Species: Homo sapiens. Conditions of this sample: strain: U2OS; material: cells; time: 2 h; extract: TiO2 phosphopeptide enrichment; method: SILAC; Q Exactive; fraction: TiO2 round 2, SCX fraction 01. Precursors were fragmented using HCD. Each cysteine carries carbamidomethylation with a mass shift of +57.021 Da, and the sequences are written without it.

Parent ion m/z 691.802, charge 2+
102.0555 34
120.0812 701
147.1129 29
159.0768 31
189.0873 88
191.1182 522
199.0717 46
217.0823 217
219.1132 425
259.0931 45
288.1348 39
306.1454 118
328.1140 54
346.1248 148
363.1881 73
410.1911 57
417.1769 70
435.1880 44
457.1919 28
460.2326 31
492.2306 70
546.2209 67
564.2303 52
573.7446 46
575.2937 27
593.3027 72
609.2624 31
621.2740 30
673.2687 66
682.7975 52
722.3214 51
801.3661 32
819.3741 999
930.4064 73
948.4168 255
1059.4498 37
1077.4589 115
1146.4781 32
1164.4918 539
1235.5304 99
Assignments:
- y1 +K, 147.1129
- y3 +SE, 363.1881
- y4 +E, 492.2306
- y5 +E, 621.2740
- y6 +T, 722.3214
- y7 +P, 819.3741
- y7++, 410.1911
- y8 +E, 948.4168
- y9 +E, 1077.4589
- y10 +S, 1164.4918
- y11 +A, 1235.5304
- b2 +FA, 219.1132
- b3 +S, 306.1454
- b4 +E, 435.1880
- b5 +E, 564.2303
- y7-H2O, 801.3661
- y8-H2O, 930.4064
- y9-H2O, 1059.4498
- y10-H2O, 1146.4781
- y10-H2O++, 573.7446
- y11-H2O++, 609.2624
- b3-H2O, 288.1348
- b4-H2O, 417.1769
- b5-H2O, 546.2209
- a2, 191.1182
- parent-H2O++, 682.7975
- int AS, 159.0768
- int SE-CO, 189.0873
- int SE-H2O, 199.0717
- int SE, 217.0823
- int EE, 259.0931
- int SEE-H2O, 328.1140
- int SEE, 346.1248
- int EEPT, 457.1919
- int PTEESE, 673.2687
- Imm-E, 102.0555
- Imm-F, 120.0812
Sequence: FASEEPTEESEK
Assignment confidence: secure, 99%
Elemental formula: C58H87N13O26 | Theoretical neutral mass: 1381.5885 Da | Matched intensity: 98% | Cleavages seen: 10 of 11 | Source protein: Microtubule-associated protein 1B (MAP1B, P46821) | Organism: Homo sapiens | Observed mass: 1381.589 Da | Order not fixed by the main ion series: S10-E11